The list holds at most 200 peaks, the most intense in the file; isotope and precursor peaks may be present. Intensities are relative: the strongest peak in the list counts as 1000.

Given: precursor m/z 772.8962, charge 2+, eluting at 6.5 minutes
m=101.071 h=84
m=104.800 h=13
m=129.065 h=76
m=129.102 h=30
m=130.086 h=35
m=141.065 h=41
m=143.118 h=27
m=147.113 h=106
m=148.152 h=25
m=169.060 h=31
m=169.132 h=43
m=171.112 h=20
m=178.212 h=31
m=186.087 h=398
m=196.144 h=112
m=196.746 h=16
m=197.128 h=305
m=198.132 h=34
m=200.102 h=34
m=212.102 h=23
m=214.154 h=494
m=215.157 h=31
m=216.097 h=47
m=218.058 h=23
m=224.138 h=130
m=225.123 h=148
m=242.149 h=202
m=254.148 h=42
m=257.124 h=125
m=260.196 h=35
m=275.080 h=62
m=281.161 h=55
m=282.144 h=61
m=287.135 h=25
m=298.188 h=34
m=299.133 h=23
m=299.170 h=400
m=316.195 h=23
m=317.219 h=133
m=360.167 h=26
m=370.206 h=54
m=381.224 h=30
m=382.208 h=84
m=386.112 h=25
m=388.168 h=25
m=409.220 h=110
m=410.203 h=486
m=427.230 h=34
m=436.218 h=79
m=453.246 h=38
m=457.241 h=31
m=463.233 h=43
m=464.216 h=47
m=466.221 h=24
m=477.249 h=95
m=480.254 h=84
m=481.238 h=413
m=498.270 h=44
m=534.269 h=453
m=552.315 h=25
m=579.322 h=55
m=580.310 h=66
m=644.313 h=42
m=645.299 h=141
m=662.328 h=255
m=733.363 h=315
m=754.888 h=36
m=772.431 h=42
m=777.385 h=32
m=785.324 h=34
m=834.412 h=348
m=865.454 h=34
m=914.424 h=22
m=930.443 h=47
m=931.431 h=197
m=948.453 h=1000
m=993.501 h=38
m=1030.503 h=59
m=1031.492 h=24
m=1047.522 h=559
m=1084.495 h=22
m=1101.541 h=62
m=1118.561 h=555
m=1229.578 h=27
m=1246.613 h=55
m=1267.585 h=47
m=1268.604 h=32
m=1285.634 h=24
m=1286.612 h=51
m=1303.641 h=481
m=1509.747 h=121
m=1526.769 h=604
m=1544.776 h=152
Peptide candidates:
1) QLGQAVNTAQGC(+57.02)GLK (very high, 99%)
Chemical formula: C63H109N21O22S; Monoisotopic mass: 1543.7777 Da; Precursor mass error: +0.1 ppm; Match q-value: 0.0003; Measured neutral mass: 1543.778 Da
Peak assignments:
948.453: y9
1047.522: y10
1118.561: y11
214.154: a2
410.203: b4-NH3
1303.641: y13
534.269: y5
481.238: b5-NH3
299.170: b3
186.087: internal-GQ
834.412: y8
733.363: y7
662.328: y6
242.149: b2
931.431: y9-NH3
1544.776: prec
225.123: b2-NH3
645.299: y6-NH3
317.219: y3
224.138: b2-H2O
257.124: internal-GQA
409.220: b4-H2O
147.113: y1
477.249: y4
101.071: a1
480.254: b5-H2O
580.310: b6-NH3
275.080: internal-GC(+57.02)G
1101.541: y11-NH3
282.144: b3-NH3
1030.503: y10-NH3
579.322: b6-H2O
1246.613: y12
281.161: b3-H2O
370.206: internal-LGQA
1286.612: y13-NH3
930.443: y9-H2O
1267.585: b13-H2O
216.097: internal-NT
498.270: b5
993.501: b10-H2O
130.086: y1-NH3
260.196: y2
200.102: internal-QA
427.230: b4
865.454: b9-H2O
215.157: a2 isotope
129.102: y1-H2O
1229.578: y12-NH3
143.118: internal-LG-CO
287.135: internal-NTA
466.221: y9-NH3^2
1285.634: y13-H2O
218.058: internal-GC(+57.02)
171.112: internal-LG

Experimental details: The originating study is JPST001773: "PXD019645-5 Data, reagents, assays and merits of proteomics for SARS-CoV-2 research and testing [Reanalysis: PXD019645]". The digesting enzyme was trypsin. The spectra were recorded on Orbitrap Fusion Lumos.